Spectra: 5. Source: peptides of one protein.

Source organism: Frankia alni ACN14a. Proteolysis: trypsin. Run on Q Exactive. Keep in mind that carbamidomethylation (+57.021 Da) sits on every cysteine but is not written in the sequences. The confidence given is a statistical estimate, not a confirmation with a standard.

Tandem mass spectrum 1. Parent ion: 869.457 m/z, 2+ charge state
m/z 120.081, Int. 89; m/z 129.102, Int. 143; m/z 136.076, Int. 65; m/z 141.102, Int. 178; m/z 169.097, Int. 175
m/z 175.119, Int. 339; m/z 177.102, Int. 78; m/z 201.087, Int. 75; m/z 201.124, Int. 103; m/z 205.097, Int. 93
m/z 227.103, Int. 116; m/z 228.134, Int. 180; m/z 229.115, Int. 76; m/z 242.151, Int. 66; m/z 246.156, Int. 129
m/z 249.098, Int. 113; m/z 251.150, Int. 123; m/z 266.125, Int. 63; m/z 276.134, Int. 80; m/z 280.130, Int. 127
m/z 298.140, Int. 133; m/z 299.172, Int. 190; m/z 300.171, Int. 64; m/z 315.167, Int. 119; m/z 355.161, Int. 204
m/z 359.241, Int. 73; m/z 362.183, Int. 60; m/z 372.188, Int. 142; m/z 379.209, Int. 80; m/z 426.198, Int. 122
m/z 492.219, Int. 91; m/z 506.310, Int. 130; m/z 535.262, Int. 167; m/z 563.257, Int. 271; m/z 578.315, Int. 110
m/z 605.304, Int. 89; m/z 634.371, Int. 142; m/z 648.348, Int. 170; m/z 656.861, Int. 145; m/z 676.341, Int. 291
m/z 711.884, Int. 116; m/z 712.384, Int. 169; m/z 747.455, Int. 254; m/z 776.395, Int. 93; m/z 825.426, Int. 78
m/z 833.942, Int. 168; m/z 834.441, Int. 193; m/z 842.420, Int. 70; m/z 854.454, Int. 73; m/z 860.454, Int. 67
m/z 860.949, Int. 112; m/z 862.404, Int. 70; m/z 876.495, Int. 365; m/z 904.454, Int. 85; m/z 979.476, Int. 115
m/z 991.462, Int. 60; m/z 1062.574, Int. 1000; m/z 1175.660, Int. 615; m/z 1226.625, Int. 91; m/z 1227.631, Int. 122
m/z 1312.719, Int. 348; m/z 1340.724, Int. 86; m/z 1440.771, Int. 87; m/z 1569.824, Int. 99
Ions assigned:
m/z 120.081: imm F
m/z 141.102: a2
m/z 169.097: b2
m/z 175.119: y1
m/z 227.103: int PE
m/z 242.151: int LQ
m/z 246.156: y2
m/z 251.150: int HL
m/z 266.125: int QH
m/z 276.134: int QF
m/z 280.130: b3-H2O
m/z 298.140: b3
m/z 300.171: int LW
m/z 355.161: int PEQ
m/z 359.241: y3
m/z 379.209: int QHL
m/z 426.198: b4
m/z 492.219: int PEQH
m/z 506.310: y4
m/z 535.262: a5
m/z 563.257: b5
m/z 605.304: int PEQHL
m/z 634.371: y5
m/z 648.348: y10-NH3²⁺
m/z 656.861: y10²⁺
m/z 676.341: b6
m/z 711.884: y11-H2O²⁺
m/z 712.384: y11-NH3²⁺
m/z 747.455: y6
m/z 825.426: y13-NH3²⁺
m/z 833.942: y13²⁺
m/z 834.441: y13²⁺ M+1
m/z 860.454: precursor-H2O²⁺
m/z 860.949: precursor-NH3²⁺
m/z 876.495: y7
m/z 991.462: b8
m/z 1062.574: y8
m/z 1175.660: y9
m/z 1312.719: y10
m/z 1440.771: y11
m/z 1569.824: y12
Candidate peptides:
* APEQHLWELQFIAR	confident

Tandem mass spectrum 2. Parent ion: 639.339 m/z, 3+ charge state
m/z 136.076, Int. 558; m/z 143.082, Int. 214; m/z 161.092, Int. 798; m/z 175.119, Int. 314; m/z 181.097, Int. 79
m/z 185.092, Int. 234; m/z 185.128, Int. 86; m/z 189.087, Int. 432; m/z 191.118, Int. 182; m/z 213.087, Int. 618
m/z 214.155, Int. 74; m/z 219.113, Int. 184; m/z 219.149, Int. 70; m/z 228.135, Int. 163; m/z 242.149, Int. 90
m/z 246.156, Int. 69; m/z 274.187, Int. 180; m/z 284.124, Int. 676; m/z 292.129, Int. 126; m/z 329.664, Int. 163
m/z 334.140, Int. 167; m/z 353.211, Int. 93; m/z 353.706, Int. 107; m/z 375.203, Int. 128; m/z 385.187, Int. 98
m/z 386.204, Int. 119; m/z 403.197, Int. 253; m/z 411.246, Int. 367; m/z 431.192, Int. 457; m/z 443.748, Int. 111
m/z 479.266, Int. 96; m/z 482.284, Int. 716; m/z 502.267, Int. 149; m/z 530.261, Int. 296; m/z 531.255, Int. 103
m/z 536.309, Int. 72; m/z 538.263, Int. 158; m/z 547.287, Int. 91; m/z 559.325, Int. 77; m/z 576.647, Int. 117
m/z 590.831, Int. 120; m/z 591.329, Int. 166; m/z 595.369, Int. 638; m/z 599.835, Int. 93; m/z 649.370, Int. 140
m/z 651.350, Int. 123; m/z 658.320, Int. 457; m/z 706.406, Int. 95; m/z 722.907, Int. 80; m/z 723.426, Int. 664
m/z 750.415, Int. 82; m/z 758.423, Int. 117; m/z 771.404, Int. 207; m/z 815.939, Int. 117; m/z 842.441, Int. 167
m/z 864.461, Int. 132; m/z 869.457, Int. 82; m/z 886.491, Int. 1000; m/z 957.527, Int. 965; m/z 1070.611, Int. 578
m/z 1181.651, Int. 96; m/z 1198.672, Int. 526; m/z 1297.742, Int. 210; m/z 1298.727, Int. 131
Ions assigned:
m/z 136.076: imm Y
m/z 161.092: a2
m/z 175.119: y1
m/z 185.092: int SP
m/z 185.128: int LA
m/z 189.087: b2
m/z 191.118: int AF-CO
m/z 213.087: int PD
m/z 214.155: int QL-CO
m/z 219.113: int AF
m/z 228.135: int VQ
m/z 242.149: int QL
m/z 274.187: y2
m/z 284.124: int PDA
m/z 292.129: int YQ
m/z 334.140: int DAF
m/z 353.706: y6-NH3²⁺
m/z 375.203: int FVQ
m/z 411.246: y3
m/z 431.192: int PDAF
m/z 443.748: y7²⁺
m/z 479.266: y8²⁺
m/z 482.284: y4
m/z 530.261: int PDAFV
m/z 576.647: y15³⁺
m/z 591.329: y10-NH3²⁺
m/z 595.369: y5
m/z 599.835: y10²⁺
m/z 649.370: y11²⁺
m/z 658.320: int PDAFVQ
m/z 706.406: y6-NH3
m/z 722.907: y12²⁺
m/z 723.426: y6
m/z 758.423: y13²⁺
m/z 815.939: y14²⁺
m/z 864.461: y15²⁺
m/z 869.457: y7-NH3
m/z 886.491: y7
m/z 957.527: y8
m/z 1070.611: y9
m/z 1181.651: y10-NH3
m/z 1198.672: y10
m/z 1297.742: y11
Candidate peptides:
* TSPDAFVQLAYQLAHVR	confident

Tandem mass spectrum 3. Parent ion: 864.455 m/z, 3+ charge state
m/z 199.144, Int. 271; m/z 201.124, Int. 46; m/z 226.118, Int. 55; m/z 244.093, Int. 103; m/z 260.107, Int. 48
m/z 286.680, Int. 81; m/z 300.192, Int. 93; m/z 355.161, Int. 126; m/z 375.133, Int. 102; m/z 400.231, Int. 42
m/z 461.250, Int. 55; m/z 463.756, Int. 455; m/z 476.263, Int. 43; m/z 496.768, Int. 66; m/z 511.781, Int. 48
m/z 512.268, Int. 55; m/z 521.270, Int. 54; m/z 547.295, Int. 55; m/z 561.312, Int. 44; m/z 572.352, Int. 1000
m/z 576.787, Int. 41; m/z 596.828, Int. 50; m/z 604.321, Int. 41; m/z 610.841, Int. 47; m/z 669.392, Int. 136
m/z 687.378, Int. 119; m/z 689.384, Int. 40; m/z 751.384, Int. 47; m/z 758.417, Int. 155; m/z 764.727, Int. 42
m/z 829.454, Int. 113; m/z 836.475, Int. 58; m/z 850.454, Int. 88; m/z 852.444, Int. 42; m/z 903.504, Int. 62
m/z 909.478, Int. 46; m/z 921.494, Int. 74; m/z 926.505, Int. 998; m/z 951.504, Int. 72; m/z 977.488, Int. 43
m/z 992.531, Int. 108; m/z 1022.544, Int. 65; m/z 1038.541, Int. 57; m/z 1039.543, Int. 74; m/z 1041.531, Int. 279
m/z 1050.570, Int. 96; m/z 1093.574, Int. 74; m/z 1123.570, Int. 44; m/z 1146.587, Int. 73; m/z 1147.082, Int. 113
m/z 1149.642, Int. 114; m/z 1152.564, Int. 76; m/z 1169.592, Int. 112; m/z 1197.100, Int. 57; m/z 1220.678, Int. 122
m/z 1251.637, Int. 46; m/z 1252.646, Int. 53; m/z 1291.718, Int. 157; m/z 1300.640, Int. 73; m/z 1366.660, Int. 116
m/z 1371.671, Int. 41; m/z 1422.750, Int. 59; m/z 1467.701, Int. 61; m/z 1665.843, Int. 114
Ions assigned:
m/z 199.144: b2
m/z 201.124: int VT
m/z 226.118: int PQ
m/z 244.093: int QD
m/z 260.107: int MQ
m/z 286.680: y5²⁺
m/z 300.192: b3
m/z 355.161: int DPAA
m/z 375.133: int MQD
m/z 463.756: y9²⁺
m/z 476.263: int PQIH
m/z 512.268: y10-H2O²⁺
m/z 521.270: y10²⁺
m/z 572.352: y5
m/z 576.787: y11-NH3²⁺
m/z 604.321: int PQIHQ
m/z 610.841: b11²⁺
m/z 687.378: y6
m/z 751.384: int PQIHQF
m/z 758.417: y7
m/z 764.727: y21³⁺
m/z 829.454: y8
m/z 903.504: b8
m/z 909.478: y9-NH3
m/z 926.505: y9
m/z 977.488: y18²⁺
m/z 1041.531: y10
m/z 1050.570: b9
m/z 1146.587: y21²⁺
m/z 1147.082: y21²⁺ M+1
m/z 1149.642: b10
m/z 1152.564: y11-NH3
m/z 1169.592: y11
m/z 1197.100: y22²⁺
m/z 1220.678: b11
m/z 1291.718: b12
m/z 1300.640: y12
m/z 1371.671: y13
m/z 1422.750: b13
m/z 1665.843: b15
Candidate peptides:
* VVTPQIHQFVAAMQDPAADPATKR	confident

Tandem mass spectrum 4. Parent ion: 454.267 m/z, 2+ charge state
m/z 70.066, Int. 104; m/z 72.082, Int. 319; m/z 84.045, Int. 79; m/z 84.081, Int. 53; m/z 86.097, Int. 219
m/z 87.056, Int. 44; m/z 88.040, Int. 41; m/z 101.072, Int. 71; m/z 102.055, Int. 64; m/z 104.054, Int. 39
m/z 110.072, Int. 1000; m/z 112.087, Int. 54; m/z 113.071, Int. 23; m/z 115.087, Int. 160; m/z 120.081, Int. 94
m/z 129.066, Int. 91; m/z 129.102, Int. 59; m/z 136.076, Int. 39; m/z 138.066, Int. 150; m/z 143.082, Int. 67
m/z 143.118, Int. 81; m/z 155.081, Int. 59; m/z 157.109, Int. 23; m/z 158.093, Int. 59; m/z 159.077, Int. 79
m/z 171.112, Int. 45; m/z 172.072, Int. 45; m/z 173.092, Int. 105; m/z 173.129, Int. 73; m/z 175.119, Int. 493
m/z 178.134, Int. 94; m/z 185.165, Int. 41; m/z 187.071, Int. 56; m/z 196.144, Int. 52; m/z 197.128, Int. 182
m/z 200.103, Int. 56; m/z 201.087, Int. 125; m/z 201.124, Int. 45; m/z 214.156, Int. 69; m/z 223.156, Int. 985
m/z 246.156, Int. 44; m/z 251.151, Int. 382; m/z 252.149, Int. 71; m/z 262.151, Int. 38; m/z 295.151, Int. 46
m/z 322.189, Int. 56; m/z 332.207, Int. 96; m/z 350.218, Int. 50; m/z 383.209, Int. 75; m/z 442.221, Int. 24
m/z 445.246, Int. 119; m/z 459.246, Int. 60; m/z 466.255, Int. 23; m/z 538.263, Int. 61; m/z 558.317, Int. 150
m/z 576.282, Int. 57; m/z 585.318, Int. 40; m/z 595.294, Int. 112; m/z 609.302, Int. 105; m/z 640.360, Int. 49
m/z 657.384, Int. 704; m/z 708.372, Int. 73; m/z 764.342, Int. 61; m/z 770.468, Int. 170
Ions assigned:
m/z 72.082: imm V
m/z 86.097: imm L/I
m/z 110.072: imm H
m/z 112.087: imm R-NH3
m/z 120.081: imm F
m/z 157.109: y1-H2O
m/z 158.093: y1-NH3
m/z 175.119: y1
m/z 223.156: a2
m/z 251.151: b2
m/z 295.151: y2-NH3
m/z 332.207: b3-H2O
m/z 350.218: b3
m/z 442.221: y3-NH3
m/z 459.246: y3
m/z 558.317: y4
m/z 640.360: y5-NH3
m/z 657.384: y5
m/z 770.468: y6
Candidate peptides:
* HIVVFHR	confident

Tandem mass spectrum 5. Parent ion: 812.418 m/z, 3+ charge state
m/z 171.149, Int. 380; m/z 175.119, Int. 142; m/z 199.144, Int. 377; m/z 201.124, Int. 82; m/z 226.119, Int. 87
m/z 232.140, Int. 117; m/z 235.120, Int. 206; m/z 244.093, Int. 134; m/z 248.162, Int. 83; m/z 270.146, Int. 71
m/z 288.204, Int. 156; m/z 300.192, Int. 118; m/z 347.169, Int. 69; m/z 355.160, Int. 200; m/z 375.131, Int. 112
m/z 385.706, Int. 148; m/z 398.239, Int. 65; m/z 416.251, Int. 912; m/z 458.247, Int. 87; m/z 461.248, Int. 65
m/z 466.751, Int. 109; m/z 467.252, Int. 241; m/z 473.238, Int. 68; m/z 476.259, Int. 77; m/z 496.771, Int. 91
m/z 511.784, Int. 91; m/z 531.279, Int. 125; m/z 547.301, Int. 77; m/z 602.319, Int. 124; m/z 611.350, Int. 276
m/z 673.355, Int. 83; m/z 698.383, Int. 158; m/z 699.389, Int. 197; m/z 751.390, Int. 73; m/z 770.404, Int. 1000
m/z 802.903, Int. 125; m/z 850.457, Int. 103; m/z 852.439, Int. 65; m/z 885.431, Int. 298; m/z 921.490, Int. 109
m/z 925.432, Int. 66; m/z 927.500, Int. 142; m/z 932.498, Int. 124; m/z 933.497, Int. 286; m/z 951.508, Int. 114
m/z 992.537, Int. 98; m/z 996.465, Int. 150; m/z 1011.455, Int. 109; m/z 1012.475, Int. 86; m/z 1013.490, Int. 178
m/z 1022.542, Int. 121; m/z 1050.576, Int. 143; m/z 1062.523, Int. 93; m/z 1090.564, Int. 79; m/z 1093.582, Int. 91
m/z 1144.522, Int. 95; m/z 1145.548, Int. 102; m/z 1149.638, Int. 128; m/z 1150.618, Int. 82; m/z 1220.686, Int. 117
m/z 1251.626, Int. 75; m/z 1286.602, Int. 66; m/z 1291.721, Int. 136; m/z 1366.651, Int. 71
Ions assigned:
m/z 171.149: a2
m/z 199.144: b2
m/z 201.124: int VT
m/z 226.119: int PQ
m/z 244.093: int QD
m/z 248.162: y2
m/z 270.146: int PAT
m/z 300.192: b3
m/z 355.160: int DPAA
m/z 375.131: int MQD
m/z 385.706: y8²⁺
m/z 398.239: y4-H2O
m/z 416.251: y4
m/z 476.259: int PQIH
m/z 531.279: y5
m/z 602.319: y6
m/z 673.355: y7
m/z 751.390: int PQIHQF
m/z 770.404: y8
m/z 885.431: y9
m/z 996.465: y10-NH3
m/z 1013.490: y10
m/z 1050.576: b9
m/z 1144.522: y11
m/z 1149.638: b10
m/z 1220.686: b11
m/z 1286.602: y13
m/z 1291.721: b12
Candidate peptides:
* VVTPQIHQFVAAMQDPAADPATK	confident

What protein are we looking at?
Carnitine O-acetyltransferase (FRAAL1805, Q0RPS4).

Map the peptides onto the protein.
HIVVFHR (194-200), TSPDAFVQLAYQLAHVR (414-430), VVTPQIHQFVAAMQDPAADPATK (457-479), VVTPQIHQFVAAMQDPAADPATKR (457-480), APEQHLWELQFIAR (502-515).

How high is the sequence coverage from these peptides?
The sequence coverage is 62 of 616 residues, equal to 10%.